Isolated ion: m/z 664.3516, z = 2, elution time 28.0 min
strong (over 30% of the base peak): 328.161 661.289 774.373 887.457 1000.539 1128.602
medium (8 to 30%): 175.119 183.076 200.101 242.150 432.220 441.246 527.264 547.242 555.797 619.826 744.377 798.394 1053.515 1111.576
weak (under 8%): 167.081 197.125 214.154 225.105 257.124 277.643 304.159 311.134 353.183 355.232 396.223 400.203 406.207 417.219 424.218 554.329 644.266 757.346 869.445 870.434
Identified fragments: y1 = 175.119, b2-NH3 = 183.076, b2 = 200.101, internal QL-CO = 214.154, internal QL = 242.150, internal QQ = 257.124, y2 = 304.159, b3-NH3 = 311.134, b3 = 328.161, internal QLL = 355.232, b4-NH3 = 424.218, y3 = 432.220, b4 = 441.246, y4 = 547.242, b5 = 554.329, y9-H2O^2+ = 555.797, y10-H2O^2+ = 619.826, y5-NH3 = 644.266, y5 = 661.289, y6-NH3 = 757.346, y6 = 774.373, y7-H2O = 869.445, y7-NH3 = 870.434, y7 = 887.457, y8 = 1000.539, y9-NH3 = 1111.576, y9 = 1128.602
Interpretation: AQQLLLNDQER (0.99)
Modifications: none
Share of listed intensity explained: 87%
Source protein: Chaperone DnaJ-domain superfamily protein (At5g22080, Q9C580)
Protein positions: 85-95
Organism: Arabidopsis thaliana
Observed mass: 1326.689 Da
Order not fixed by the main ion series: A1-Q2

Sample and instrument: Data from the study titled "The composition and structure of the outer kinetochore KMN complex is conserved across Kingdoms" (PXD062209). Sample organism: Arabidopsis thaliana. Conditions of this sample: material: cell suspension culture; extract: GSrhino affinity purification, on-bead digest. Enzyme: trypsin. The peptides were measured on Q Exactive.